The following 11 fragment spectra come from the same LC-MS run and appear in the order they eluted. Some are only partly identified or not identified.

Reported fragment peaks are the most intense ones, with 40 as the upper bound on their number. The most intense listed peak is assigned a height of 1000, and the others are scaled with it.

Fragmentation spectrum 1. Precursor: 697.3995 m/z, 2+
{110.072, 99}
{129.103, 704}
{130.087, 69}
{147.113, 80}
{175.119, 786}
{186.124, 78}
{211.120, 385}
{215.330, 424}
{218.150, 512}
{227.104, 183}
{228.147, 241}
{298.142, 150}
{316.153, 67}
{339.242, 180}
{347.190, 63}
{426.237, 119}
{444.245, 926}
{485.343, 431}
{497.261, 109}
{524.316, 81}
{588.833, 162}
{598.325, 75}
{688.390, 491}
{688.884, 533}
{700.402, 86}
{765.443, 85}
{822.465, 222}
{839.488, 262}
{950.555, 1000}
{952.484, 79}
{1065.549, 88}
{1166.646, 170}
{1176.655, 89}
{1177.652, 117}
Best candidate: ARPVAAQAGKPEAK
Conf.: high, 99%
Modifications: none
Peak labels: 129.103: y(1)-H2O+; 130.087: y(1)-NH3+; 147.113: y(1)+; 186.124: internal GK; 211.120: b(2)-NH3+; 218.150: y(2)+; 227.104: internal PE; 228.147: b(2)+; 298.142: internal PEA; 347.190: y(3)+; 426.237: y(4)-H2O+; 444.245: y(4)+; 524.316: b(11)++; 588.833: b(12)++; 688.390: prec-H2O++; 688.884: prec-NH3++; 700.402: y(7)+; 765.443: b(8)+; 822.465: b(9)+; 950.555: b(10)+; 1166.646: y(12)+; 1176.655: b(12)+; 1177.652: b(12)+ isotope

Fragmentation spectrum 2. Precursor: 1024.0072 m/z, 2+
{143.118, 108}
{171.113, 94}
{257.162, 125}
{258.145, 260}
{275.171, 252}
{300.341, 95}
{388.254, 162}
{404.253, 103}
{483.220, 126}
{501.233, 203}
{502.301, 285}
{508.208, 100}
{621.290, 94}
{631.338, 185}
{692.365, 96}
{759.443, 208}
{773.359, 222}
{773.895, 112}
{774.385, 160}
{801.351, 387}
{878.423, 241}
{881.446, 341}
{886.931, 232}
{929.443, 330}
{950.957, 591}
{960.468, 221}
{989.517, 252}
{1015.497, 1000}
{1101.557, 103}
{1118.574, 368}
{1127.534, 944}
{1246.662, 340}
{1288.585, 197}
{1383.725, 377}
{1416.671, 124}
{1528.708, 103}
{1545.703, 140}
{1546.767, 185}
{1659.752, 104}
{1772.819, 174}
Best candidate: AVDNTYHKETEKENLQK
Conf.: high, 99%
Modifications: none
Peak labels: 143.118: a(2)+; 171.113: b(2)+; 257.162: y(2)-H2O+; 258.145: a(3)+; 275.171: y(2)+; 388.254: y(3)+; 483.220: b(5)-H2O+; 501.233: b(5)+; 502.301: y(4)+; 631.338: y(5)+; 692.365: y(11)++; 759.443: y(6)+; 773.359: b(13)++; 773.895: y(12)++; 801.351: b(7)+; 878.423: b(15)-NH3++; 881.446: y(14)++; 886.931: b(15)++; 929.443: b(8)+; 950.957: b(16)++; 989.517: y(8)+; 1015.497: prec-NH3++; 1101.557: y(9)-NH3+; 1118.574: y(9)+; 1246.662: y(10)+; 1288.585: b(11)+; 1383.725: y(11)+; 1416.671: b(12)+; 1528.708: b(13)-NH3+; 1545.703: b(13)+; 1546.767: y(12)+; 1659.752: b(14)+; 1772.819: b(15)+

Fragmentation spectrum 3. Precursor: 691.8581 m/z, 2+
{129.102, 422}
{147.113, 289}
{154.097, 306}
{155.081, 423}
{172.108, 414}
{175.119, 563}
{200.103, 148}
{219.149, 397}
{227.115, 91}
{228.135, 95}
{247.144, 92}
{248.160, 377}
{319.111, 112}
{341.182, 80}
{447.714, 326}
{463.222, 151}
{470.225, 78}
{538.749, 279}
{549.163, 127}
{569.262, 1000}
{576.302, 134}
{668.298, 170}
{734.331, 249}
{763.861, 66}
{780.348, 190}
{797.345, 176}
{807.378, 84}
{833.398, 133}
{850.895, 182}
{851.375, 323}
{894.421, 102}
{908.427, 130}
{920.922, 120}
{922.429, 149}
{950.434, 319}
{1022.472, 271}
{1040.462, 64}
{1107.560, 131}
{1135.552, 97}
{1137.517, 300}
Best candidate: SRYLMEQNITK
Conf.: fairly high, 90%
Modifications: none
Peak labels: 129.102: y(1)-H2O+; 147.113: y(1)+; 227.115: b(2)-NH3+; 248.160: y(2)+; 908.427: b(7)+; 1022.472: b(8)+; 1107.560: a(9)+; 1135.552: b(9)+

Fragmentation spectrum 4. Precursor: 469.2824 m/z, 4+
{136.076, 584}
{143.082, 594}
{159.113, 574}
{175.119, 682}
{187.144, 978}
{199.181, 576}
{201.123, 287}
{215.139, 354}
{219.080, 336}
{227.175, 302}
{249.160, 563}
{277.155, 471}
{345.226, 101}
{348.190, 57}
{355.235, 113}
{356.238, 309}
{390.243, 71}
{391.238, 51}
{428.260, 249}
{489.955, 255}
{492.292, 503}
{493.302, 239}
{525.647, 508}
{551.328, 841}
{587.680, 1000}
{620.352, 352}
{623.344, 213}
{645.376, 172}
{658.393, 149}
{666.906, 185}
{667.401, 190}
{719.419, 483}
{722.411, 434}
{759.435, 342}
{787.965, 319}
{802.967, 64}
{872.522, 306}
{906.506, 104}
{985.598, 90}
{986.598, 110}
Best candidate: ISVLEALRHPIQVSRR
Conf.: fairly high, 90%
Modifications: none
Peak labels: 175.119: y(1)+; 201.123: b(2)+; 428.260: y(7)++; 525.647: y(13)+++; 587.680: y(15)+++; 645.376: y(5)+; 658.393: y(11)-NH3++; 666.906: y(11)++; 787.965: y(13)++
Likely co-fragmented peptide: SMVQFIGR (2+, m/z 469.25): 219.080: b(2)+; 345.226: y(3)+; 492.292: y(4)+; 620.352: y(5)+; 719.419: y(6)+

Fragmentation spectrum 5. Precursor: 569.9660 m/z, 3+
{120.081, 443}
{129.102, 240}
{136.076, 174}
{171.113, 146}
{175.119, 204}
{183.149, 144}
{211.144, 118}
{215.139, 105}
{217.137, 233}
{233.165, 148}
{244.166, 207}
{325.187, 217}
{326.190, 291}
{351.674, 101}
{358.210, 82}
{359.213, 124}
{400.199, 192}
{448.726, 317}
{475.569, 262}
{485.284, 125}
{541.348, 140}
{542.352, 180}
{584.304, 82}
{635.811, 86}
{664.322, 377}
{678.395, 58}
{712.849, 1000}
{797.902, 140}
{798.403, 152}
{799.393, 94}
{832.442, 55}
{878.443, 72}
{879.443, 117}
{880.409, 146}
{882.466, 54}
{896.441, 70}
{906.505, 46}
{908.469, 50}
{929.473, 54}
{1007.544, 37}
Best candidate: LGLPGEVFGRSEQYR
Conf.: fairly high, 90%
Modifications: none
Peak labels: 120.081: immonium F; 136.076: immonium Y; 171.113: b(2)+; 175.119: y(1)+; 325.187: internal GLPG; 475.569: y(12)+++; 635.811: y(10)++; 664.322: y(11)++; 712.849: y(12)++; 797.902: y(14)++; 798.403: y(14)++ isotope

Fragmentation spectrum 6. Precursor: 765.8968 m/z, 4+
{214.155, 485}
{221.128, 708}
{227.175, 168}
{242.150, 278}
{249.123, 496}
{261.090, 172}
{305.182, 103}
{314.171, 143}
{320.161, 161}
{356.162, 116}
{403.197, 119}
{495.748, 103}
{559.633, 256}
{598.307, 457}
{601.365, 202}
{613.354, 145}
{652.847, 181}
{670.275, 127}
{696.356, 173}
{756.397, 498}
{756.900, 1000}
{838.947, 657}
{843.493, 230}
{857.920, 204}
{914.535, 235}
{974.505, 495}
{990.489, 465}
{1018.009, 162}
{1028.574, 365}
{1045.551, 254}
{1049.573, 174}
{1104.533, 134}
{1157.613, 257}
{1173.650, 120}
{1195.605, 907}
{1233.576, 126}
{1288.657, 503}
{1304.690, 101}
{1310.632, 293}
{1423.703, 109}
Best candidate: ALEEALSIQASPSSPPAAFGSPEGVGGHLRK
Conf.: low, 60%
Other possibilities: anything else - low, 40%
Peak labels: 314.171: b(3)+; 559.633: y(17)+++; 696.356: b(7)-H2O+; 838.947: y(17)++; 974.505: y(20)++
Likely co-fragmented peptide: TFATYGYALDPSLDNHQVSAK (3+, m/z 766.71): 249.123: b(2)+; 305.182: y(3)+; 320.161: b(3)+; 1195.605: y(11)+; 1310.632: y(12)+

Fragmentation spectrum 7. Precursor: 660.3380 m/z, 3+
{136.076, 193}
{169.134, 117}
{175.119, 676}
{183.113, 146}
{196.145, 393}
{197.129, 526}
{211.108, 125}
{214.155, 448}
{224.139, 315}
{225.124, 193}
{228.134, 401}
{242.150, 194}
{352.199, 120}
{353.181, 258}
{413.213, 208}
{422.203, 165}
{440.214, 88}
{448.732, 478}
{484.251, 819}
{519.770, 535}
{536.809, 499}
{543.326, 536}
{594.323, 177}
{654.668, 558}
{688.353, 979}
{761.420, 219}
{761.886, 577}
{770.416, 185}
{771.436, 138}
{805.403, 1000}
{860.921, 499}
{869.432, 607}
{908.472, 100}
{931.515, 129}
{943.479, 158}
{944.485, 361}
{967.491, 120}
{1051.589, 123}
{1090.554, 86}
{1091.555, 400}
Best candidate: QLQSFGMDVTLLEARDR
Conf.: fairly high, 90%
Modifications: none
Peak labels: 175.119: y(1)+; 214.155: a(2)+; 224.139: b(2)-H2O+; 225.124: b(2)-NH3+; 242.150: b(2)+; 352.199: b(3)-H2O+; 353.181: b(3)-NH3+; 440.214: b(4)-NH3+; 536.809: y(9)++; 594.323: y(10)++; 654.668: prec-NH3+++; 688.353: y(12)++; 761.886: y(13)++; 805.403: y(14)++; 860.921: y(15)-NH3++; 869.432: y(15)++
Likely co-fragmented peptide: LNFGDDIPSALR (2+, m/z 659.34): 228.134: b(2)+; 543.326: y(5)+; 771.436: y(7)+; 943.479: y(9)+; 1090.554: y(10)+

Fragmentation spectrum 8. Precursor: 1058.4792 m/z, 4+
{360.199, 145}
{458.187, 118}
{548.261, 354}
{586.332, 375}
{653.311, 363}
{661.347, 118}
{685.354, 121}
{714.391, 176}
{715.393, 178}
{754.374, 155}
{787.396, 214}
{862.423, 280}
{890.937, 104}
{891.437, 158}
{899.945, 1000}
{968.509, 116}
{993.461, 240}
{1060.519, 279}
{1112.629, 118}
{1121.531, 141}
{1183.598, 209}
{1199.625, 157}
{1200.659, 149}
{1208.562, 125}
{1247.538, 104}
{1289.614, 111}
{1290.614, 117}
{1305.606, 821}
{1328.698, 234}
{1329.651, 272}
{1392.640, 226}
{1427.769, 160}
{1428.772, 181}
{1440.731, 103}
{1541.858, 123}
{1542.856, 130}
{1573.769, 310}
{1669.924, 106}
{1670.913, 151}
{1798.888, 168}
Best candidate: KVPGSSEPFMTQGQVPNSGMQDMYNQSPSGAMSNLGMGQR
Conf.: fairly high, 90%
Modifications: none
Peak labels: 360.199: y(3)+; 458.187: internal PGSSE; 548.261: y(5)+; 653.311: y(13)++; 661.347: y(6)+; 685.354: b(7)+; 787.396: b(15)++; 862.423: y(8)+; 993.461: y(9)+; 1060.519: b(10)+; 1121.531: y(11)+; 1208.562: y(12)+; 1289.614: b(12)+; 1290.614: b(12)+ isotope; 1305.606: y(13)+; 1392.640: y(14)+; 1573.769: b(15)+
Likely co-fragmented peptide: FGIPSSSSGLSQTLTSTGNFK (2+, m/z 1058.53): 754.374: y(7)+; 968.509: y(9)+; 1183.598: y(11)+; 1440.731: y(14)+; 1798.888: y(18)+

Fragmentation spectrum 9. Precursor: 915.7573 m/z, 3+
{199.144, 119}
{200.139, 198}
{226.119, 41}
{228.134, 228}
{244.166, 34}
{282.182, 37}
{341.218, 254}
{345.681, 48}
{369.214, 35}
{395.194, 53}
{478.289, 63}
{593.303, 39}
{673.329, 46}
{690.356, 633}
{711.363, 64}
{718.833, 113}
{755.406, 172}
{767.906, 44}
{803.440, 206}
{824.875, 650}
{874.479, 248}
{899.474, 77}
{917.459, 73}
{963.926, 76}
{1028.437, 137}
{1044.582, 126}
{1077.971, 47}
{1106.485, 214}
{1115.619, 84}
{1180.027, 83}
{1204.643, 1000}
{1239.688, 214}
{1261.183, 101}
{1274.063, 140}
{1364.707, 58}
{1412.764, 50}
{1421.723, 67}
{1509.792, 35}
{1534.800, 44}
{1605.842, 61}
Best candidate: VVSTFGVEYDPDNMQFHWDRFR
Conf.: fairly high, 90%
Modifications: none
Peak labels: 199.144: b(2)+; 369.214: b(4)-H2O+; 478.289: y(3)+; 718.833: y(10)++; 824.875: y(12)++; 963.926: y(14)++; 1028.437: y(15)++; 1077.971: y(16)++; 1106.485: y(17)++; 1180.027: y(18)++; 1274.063: y(20)++

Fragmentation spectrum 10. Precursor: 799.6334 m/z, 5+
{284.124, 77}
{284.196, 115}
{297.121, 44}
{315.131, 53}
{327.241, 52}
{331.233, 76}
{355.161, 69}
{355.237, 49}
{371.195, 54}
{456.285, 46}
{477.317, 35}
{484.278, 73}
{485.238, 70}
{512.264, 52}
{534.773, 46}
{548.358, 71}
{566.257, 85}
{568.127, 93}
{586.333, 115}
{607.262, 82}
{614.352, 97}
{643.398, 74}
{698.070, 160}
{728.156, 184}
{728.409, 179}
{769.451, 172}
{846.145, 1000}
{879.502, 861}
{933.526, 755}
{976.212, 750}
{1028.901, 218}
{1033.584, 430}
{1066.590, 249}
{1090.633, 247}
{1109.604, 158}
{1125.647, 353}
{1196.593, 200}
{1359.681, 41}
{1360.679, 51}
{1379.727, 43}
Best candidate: LLGAEGQENGVQYVETTIPRPGVYHNLFGLPLISRR
Conf.: fairly high, 90%
Modifications: none
Peak labels: 284.196: b(3)+; 297.121: internal EGQ-H2O; 315.131: internal EGQ; 327.241: a(4)+; 355.237: b(4)+; 371.195: internal LGAE; 456.285: a(5)+; 484.278: b(5)+; 512.264: internal HNLF; 643.398: y(11)++; 698.070: y(18)+++; 769.451: y(20)+++; 846.145: y(22)+++; 933.526: y(24)+++; 976.212: y(25)+++; 1196.593: b(12)+; 1359.681: b(13)+; 1360.679: b(13)+ isotope

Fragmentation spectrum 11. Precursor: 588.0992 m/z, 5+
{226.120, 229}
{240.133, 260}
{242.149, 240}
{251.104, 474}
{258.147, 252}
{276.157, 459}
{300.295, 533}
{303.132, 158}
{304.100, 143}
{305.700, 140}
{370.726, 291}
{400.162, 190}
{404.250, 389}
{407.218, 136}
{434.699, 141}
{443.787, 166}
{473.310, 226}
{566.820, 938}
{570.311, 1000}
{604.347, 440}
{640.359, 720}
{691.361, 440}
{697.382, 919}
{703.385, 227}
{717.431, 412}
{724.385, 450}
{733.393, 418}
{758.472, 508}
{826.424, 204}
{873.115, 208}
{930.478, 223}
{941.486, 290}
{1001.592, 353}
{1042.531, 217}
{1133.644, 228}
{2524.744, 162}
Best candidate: GSGTQLFDHIAECLANFMDKLQIKEK
Conf.: fairly high, 90%
Modifications: none
Peak labels: 242.149: internal QL; 258.147: y(2)-H2O+; 276.157: y(2)+; 303.132: b(4)+; 400.162: internal FDH; 404.250: y(3)+; 443.787: y(7)++; 566.820: y(9)++; 640.359: y(10)++; 697.382: y(11)++; 724.385: y(12)-NH3++; 758.472: y(6)+; 1001.592: y(8)+

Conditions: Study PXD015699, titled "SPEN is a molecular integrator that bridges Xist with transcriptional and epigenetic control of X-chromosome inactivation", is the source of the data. Taxonomy: Mus musculus. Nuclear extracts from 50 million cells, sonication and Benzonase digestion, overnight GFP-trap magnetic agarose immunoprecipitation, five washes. The protease here was trypsin. The measurements used Q Exactive HF-X as the mass spectrometer and HCD for fragmentation.